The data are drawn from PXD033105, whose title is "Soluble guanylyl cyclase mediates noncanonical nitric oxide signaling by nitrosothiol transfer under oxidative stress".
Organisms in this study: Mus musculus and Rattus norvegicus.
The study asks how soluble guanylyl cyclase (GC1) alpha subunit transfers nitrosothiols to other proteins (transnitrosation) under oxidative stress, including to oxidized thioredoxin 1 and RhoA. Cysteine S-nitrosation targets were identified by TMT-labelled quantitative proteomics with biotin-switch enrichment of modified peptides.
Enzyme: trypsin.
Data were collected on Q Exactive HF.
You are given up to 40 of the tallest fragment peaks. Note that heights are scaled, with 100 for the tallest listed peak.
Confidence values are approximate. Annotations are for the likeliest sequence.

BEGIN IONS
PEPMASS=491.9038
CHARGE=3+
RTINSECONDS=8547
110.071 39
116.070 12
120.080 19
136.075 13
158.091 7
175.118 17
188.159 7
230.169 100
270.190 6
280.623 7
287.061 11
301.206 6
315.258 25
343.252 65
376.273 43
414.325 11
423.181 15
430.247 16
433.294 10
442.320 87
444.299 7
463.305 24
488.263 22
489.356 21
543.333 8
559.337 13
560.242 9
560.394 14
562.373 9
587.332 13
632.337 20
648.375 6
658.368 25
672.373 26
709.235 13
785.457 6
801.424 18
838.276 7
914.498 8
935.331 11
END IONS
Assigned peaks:
y_1+ 175.118
y_3+ 423.181
y_4+ 560.242
y_4++ 280.623
y_5+ 709.235
y_6+ 838.276
y_7+ 935.331
b_1+ 343.252
b_2+ 442.320
y_1-NH3+ 158.091
a_1+ 315.258
a_2+ 414.325
H immonium 110.071
intact tag 230.169
Match: [+229.1629]-LVPPEC[+45.9877]HC[+45.9877]VR
Confidence: confident
PTMs: a TMT 6/10/11-plex tag on the N-terminus, methylthio (MMTS) blocking on C6 and methylthio (MMTS) blocking on C8
Bond coverage: 8 of 9
Precursor neutral mass: 1472.690 Da
Stretches of unproven order: C8-V9